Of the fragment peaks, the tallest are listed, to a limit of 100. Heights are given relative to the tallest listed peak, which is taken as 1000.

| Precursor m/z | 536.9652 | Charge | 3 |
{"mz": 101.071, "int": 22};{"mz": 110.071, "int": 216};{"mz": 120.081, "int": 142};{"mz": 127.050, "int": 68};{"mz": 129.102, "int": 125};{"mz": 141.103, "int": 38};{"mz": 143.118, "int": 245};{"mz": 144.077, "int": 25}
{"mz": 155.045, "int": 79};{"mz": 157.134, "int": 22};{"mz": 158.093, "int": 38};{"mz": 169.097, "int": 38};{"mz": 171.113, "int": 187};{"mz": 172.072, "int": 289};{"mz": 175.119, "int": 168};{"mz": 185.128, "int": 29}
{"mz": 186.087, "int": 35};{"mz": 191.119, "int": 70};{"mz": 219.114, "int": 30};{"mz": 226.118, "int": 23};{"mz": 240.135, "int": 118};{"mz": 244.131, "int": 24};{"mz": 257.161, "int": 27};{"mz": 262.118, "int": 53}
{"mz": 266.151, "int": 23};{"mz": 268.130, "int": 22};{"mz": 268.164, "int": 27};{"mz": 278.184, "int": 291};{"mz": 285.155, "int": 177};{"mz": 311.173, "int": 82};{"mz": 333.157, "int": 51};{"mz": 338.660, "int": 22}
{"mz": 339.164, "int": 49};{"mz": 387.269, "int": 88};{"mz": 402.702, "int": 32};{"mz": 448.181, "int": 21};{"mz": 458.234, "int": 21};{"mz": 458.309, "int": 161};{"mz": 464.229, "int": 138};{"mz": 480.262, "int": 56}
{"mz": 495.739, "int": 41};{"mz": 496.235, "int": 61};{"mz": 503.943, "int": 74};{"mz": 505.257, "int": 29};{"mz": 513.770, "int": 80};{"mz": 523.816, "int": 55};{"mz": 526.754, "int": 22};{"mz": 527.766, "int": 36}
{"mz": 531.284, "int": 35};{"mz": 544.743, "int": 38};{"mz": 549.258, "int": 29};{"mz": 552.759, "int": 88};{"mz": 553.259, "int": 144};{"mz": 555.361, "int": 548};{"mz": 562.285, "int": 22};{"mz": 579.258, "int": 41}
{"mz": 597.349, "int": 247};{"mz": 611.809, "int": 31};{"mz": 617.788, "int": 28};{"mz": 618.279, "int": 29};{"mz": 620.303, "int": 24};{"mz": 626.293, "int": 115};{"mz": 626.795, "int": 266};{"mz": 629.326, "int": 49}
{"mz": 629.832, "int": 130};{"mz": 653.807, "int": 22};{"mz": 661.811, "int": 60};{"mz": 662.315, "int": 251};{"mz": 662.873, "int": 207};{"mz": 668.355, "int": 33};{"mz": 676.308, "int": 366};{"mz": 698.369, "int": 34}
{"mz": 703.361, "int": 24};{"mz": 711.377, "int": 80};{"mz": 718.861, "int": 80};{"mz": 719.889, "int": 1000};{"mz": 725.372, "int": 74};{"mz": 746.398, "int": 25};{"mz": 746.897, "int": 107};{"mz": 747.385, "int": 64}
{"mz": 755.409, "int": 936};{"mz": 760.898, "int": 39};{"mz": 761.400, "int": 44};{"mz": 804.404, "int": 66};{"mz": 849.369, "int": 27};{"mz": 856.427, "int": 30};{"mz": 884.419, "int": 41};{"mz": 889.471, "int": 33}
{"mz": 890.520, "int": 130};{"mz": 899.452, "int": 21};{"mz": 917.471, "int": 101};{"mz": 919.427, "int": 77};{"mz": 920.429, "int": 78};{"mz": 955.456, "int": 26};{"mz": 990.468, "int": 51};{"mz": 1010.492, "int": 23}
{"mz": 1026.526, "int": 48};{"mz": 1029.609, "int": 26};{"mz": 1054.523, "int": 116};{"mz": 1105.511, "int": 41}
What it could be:
#1 VANMFRPTHPAVIR (confidence 99%)
Chemical formula: C72H117N23O17S; Cleavages seen: 11 of 13; Protein match: Phosphoenolpyruvate-protein phosphotransferase (Amuc_1756, B2UML8); Position in protein: 484-497; Order not fixed by the main ion series: P7-T8, V12-I13
Assignments:
  110.071 imm. H
  120.081 imm. F
  141.103 int(PA-CO)
  143.118 a2+
  158.093 y1-NH3+
  169.097 int(PA)
  171.113 b2+
  175.119 y1+
  186.087 int(AN)
  257.161 a3+
  268.130 b3-NH3+
  268.164 int(PAV)
  278.184 y5++
  285.155 b3+
  387.269 y3+
  458.309 y4+
  480.262 y12+++
  503.943 y13+++
  523.816 y9++
  527.766 b9++
  531.284 prec-NH3+++
  549.258 int(NMFR)
  555.361 y5+
  597.349 y10++
  611.809 b11++
  662.873 y11++
  711.377 y12-NH3++
  719.889 y12++
  746.398 y13-H2O++
  746.897 y13-NH3++
  755.409 y13++
  889.471 a8+
  890.520 y8+
  899.452 b8-H2O+
  917.471 b8+
  1026.526 a9+
  1054.523 b9+
Probably co-isolated: GNLAFNADKPDGTMR [z=3] - b2+ 172.072, y4+ 464.229, y5+ 579.258, y6+ 676.308, y7+ 804.404, y8+ 919.427, y9+ 990.468

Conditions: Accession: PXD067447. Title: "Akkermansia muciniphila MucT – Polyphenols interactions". The sample analysed here came from Akkermansia muciniphila ATCC BAA-835. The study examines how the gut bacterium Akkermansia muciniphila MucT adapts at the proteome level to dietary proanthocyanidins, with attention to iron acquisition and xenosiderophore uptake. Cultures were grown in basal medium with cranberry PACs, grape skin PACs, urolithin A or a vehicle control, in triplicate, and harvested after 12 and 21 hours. The sample: strain: MucT (ATCC BAA-835); material: cells; medium: basal medium; treatment: vehicle control; time: 21 h. Digestion was done with trypsin. Instrument = Orbitrap Exploris 480; fragmentation = HCD.